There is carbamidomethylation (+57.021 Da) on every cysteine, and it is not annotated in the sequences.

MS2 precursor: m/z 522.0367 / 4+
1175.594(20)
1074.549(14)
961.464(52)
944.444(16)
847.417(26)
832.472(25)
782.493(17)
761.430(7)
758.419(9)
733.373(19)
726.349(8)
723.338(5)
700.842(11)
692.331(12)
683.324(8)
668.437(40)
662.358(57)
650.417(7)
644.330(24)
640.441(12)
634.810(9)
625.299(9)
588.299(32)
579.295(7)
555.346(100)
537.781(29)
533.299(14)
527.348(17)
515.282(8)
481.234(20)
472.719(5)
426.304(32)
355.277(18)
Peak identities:
| m/z | ion |
|---|---|
| 533.299 | y4 |
| 733.373 | y6 |
| 847.417 | y7 |
| 961.464 | y8 |
| 481.234 | y8(2+) |
| 1074.549 | y9 |
| 537.781 | y9(2+) |
| 1175.594 | y10 |
| 588.299 | y10(2+) |
| 355.277 | b3 |
| 426.304 | b4 |
| 555.346 | b5 |
| 668.437 | b6 |
| 515.282 | y4-H2O |
| 644.330 | y5-H2O |
| 944.444 | y8-NH3 |
| 472.719 | y8-NH3(2+) |
| 579.295 | y10-H2O(2+) |
| 700.842 | y12-NH3(2+) |
| 650.417 | b6-H2O |
| 640.441 | a6 |
First choice: K[+14.0157]LVAELNQTLNNAEEEKK, 70% or KLVAE[+14.0157]LNQTLNNAEEEKK, 15%
Precursor neutral mass: 2084.118 Da

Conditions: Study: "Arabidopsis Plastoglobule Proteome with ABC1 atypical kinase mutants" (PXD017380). In terms of species, the sample is from Arabidopsis thaliana. Experimental condition: strain: Col-0; time: 2.5 weeks growth; medium: soil, 16 hour photoperiod. The digestion used trypsin. These spectra were measured on Q Exactive.